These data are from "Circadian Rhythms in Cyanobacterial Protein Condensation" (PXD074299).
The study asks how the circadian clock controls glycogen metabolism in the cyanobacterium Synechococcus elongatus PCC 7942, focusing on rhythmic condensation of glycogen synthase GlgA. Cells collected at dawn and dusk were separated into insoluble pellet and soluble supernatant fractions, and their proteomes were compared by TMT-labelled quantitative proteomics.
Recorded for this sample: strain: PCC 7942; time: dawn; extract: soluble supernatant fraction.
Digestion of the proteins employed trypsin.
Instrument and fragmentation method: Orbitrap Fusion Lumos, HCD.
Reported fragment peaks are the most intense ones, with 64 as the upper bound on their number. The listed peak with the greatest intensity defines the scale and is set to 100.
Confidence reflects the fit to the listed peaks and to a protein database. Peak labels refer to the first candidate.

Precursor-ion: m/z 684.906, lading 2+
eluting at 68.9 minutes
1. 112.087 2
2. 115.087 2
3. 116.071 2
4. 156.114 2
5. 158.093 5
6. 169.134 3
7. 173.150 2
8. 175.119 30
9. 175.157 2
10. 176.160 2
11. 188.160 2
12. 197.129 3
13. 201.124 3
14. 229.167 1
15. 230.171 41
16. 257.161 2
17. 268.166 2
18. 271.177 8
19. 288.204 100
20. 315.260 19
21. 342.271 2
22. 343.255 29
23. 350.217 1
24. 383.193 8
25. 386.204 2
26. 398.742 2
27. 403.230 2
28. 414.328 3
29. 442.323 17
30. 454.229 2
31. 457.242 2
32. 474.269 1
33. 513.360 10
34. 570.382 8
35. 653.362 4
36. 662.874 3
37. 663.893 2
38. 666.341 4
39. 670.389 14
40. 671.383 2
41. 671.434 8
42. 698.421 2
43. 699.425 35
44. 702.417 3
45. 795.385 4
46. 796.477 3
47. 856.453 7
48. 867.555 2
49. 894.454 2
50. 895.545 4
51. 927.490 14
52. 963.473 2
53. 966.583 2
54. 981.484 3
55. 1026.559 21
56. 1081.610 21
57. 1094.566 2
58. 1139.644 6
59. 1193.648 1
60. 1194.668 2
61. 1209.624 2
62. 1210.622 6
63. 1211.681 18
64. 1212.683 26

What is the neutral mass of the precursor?
1367.797 Da, from (m/z − 1.00728) × 2.

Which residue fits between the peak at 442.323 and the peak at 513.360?
The spacing comes out at 71.037. That corresponds to alanine (A), residue mass 71.037.

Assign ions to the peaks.
y(1): 175.119
y(2): 288.204
y(3): 403.230
y(4): 474.269
y(6): 670.389
y(8): 856.453
y(9): 927.490
y(10): 1026.559
b(1): 343.255
b(2): 442.323
b(3): 513.360
b(4): 570.382
b(5): 699.425
b(6): 796.477
b(7): 895.545
b(8): 966.583
b(9): 1081.610
y(1)-NH3: 158.093
y(2)-NH3: 271.177
y(3)-NH3: 386.204
y(4)-NH3: 457.242
y(6)-NH3: 653.362
a(1): 315.260
a(2): 414.328
a(5): 671.434
a(7): 867.555
internal PV-CO: 169.134
internal PV: 197.129
internal PVA: 268.166
internal GEPV: 383.193
imm R-NH3: 112.087
whole tag: 230.171
y(6) isotope: 671.383

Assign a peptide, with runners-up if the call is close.
(+229.16)-IVAGEPVADLR
Estimated confidence: very high
Alternatives: none

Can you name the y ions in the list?
y1, y2, y3, y4, y6, y8, y9 and y10.